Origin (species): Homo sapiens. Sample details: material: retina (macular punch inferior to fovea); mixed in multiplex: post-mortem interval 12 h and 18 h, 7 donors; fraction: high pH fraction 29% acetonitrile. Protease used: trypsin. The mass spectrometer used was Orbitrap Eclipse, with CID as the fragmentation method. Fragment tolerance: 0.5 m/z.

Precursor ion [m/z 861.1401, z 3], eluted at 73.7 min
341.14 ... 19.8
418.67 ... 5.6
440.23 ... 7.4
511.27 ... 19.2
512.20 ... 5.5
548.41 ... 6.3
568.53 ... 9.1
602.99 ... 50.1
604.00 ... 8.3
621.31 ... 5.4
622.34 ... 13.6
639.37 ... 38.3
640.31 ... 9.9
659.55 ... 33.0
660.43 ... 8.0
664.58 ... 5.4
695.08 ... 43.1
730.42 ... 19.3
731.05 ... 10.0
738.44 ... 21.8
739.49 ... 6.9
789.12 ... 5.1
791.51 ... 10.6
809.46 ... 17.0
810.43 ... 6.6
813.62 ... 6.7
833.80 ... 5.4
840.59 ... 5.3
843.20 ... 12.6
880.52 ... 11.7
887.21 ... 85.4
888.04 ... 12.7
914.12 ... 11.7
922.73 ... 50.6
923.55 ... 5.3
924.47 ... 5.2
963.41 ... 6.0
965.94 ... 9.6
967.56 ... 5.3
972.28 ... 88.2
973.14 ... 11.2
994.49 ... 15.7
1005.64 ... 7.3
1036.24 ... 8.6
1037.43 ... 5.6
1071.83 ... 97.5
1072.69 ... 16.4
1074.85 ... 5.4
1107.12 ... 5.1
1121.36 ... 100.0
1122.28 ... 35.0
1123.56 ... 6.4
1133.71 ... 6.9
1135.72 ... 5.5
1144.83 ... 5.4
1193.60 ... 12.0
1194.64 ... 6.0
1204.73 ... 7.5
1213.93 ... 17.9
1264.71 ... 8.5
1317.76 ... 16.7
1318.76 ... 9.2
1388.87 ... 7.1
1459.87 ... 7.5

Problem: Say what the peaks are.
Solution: y3 +NAH = 341.14; y4 +V = 440.23; y5 +A = 511.27; y6 +Q = 639.37; y7 +V = 738.44; y8 +A = 809.46; y9 +A = 880.52; y10 +N = 994.49; y12 +AQ = 1193.60; y13 +A = 1264.71; y16 2+ +QAI = 789.12; b5 = 791.51; b7 +TL = 1005.64; b8 +Q = 1133.71; b9 +A = 1204.73; b9 2+ = 602.99; b10 +I = 1317.76; b10 2+ = 659.55; b11 +A = 1388.87; b11 2+ = 695.08; b12 +A = 1459.87; b12 2+ = 730.42; b15 2+ +QNA = 887.21; b16 2+ +A = 922.73; b17 2+ +V = 972.28; b18 2+ +Q = 1036.24; b19 2+ +A = 1071.83; b20 2+ +V = 1121.36; b22 2+ +NA = 1213.93; y6-H2O = 621.31; y6-NH3 = 622.34; y5 13C = 512.20; y6 13C = 640.31; y7 13C = 739.49; y8 13C = 810.43; y12 13C = 1194.64; b10 13C = 1318.76

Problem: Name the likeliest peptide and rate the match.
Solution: (+304.21)-QTASVTLQAIAAQNAAVQAVNAH (prob. 99%)

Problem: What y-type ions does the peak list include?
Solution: y3, y4, y5, y6, y7, y8, y9, y10, y12, y13 and y16.

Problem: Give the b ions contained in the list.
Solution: b5, b7, b8, b9, b10, b11, b12, b15, b16, b17, b18, b19, b20 and b22.

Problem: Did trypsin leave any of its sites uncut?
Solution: No, none.